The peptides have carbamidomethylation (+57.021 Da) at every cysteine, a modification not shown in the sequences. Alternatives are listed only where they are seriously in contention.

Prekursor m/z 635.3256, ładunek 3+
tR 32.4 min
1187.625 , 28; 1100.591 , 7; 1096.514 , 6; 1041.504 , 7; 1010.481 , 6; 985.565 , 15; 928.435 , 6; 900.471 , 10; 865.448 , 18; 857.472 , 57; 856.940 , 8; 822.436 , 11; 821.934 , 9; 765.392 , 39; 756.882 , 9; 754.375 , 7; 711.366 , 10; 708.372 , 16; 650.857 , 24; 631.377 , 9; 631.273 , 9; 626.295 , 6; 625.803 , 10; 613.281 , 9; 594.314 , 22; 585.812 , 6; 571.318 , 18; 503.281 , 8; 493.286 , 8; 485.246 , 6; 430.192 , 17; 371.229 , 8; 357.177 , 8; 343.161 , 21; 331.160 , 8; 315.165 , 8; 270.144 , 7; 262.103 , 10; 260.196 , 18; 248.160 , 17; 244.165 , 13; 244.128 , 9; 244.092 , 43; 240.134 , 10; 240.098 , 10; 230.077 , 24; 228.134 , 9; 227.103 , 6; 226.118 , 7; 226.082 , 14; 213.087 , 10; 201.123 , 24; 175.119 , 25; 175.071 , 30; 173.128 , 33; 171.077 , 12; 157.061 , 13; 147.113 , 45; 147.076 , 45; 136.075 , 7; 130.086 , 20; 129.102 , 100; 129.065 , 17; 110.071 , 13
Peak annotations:
y1: 147.113
y2: 260.196
y4: 503.281
y5: 631.377
y7: 857.472
y8: 985.565
y8^2+: 493.286
y9: 1100.591
y10: 1187.625
y10^2+: 594.314
y11^2+: 650.857
y12^2+: 708.372
y13^2+: 765.392
y14^2+: 821.934
y15^2+: 865.448
b2: 175.071
b3: 262.103
y1-H2O: 129.102
y1-NH3: 130.086
y3-NH3: 371.229
y13-NH3^2+: 756.882
y15-NH3^2+: 856.940
b2-H2O: 157.061
b3-H2O: 244.092
b4-H2O: 357.177
a2: 147.076
internal-SL-CO: 173.128
internal-SL: 201.123
internal-PE: 227.103
internal-LN: 228.134
internal-ND: 230.077
internal-DK: 244.128
internal-SLN: 315.165
internal-SDK: 331.160
internal-LND: 343.161
internal-SLND: 430.192
internal-PEKDQL: 711.366
y14^2+ 13C: 822.436
Rank 1: SSSLNDISDKPEKDQLK
Certainty: confident, 99%
PTMs: none; Mass error: +0.8 ppm; Intensity explained: 75%; Source protein: Electrogenic sodium bicarbonate cotransporter 1 (SLC4A4, Q9Y6R1); Protein's organism: Homo sapiens; Residues whose order the peaks leave open: P11-E12, D14-Q15

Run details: The sample material stems from Homo sapiens. Conditions of this sample: clinical group: histologically normal; time: adult; material: frontal cortex; extract: basic reversed-phase peptide fractionation; method: basic reversed-phase fractionation, LTQ Orbitrap Elite; fraction: 06. The experiment used HCD for fragmentation.